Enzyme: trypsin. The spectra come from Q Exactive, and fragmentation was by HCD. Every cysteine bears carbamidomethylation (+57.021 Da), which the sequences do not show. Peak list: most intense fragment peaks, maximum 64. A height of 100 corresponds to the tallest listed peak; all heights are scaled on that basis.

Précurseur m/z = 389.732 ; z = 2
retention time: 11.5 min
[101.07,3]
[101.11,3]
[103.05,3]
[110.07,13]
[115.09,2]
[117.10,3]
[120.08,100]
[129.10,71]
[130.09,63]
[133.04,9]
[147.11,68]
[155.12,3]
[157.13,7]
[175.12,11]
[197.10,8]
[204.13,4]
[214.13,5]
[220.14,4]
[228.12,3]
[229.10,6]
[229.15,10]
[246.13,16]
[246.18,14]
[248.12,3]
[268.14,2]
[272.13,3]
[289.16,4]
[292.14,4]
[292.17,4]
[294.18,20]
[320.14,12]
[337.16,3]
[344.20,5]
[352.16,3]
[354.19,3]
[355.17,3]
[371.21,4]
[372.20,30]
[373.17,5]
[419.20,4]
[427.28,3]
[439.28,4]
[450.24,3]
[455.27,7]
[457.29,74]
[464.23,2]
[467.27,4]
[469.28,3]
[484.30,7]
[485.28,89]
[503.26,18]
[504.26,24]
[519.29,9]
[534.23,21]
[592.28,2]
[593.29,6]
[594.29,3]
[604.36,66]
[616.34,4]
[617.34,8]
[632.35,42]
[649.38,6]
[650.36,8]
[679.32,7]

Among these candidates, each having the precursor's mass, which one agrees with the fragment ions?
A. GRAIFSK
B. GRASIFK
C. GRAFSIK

B.

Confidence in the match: probable, 90%
Interpreted peaks:
101.11 → immonium K
120.08 → immonium F
129.10 → y1-H2O
130.09 → y1-NH3
147.11 → y1
197.10 → b2-NH3
214.13 → b2
268.14 → b3-NH3
294.18 → y2
344.20 → a4
354.19 → b4-H2O
355.17 → b4-NH3
372.20 → b4
457.29 → a5
467.27 → b5-H2O
485.28 → b5
604.36 → a6
632.35 → b6